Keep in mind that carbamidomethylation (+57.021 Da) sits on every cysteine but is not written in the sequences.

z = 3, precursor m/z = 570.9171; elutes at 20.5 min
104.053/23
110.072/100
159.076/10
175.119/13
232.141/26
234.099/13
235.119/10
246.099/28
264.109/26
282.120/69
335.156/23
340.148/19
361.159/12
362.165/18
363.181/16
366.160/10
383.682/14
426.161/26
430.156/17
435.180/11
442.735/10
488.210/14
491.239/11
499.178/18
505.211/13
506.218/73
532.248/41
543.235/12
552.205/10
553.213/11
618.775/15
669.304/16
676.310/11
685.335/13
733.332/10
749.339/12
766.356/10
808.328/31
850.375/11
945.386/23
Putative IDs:
1) GTAMNPVDHPHGGGEGR plus a sodium ion in place of a proton (+21.982 Da), site not determined	fairly confident
Measured neutral mass: 1709.729 Da
Identified fragments:
104.053/23 = imm M
110.072/100 = imm H
159.076/10 = b2
175.119/13 = y1
232.141/26 = y2
234.099/13 = unknown
235.119/10 = int. HP
246.099/28 = unknown
264.109/26 = unknown
282.120/69 = unknown
335.156/23 = y7 2+
340.148/19 = unknown
361.159/12 = b4
362.165/18 = unknown
363.181/16 = unknown
366.160/10 = unknown
383.682/14 = y8 2+
426.161/26 = unknown
430.156/17 = unknown
435.180/11 = unknown
442.735/10 = unknown
488.210/14 = unknown
491.239/11 = unknown
499.178/18 = unknown
505.211/13 = unknown
506.218/73 = unknown
532.248/41 = y6
543.235/12 = unknown
552.205/10 = unknown
553.213/11 = unknown
618.775/15 = unknown
669.304/16 = y7
676.310/11 = unknown
685.335/13 = unknown
733.332/10 = unknown
749.339/12 = y8-NH3
766.356/10 = y8
808.328/31 = b8
850.375/11 = unknown
945.386/23 = b9

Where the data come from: Cleavage enzyme: trypsin. Instrument: Q Exactive HF, HCD.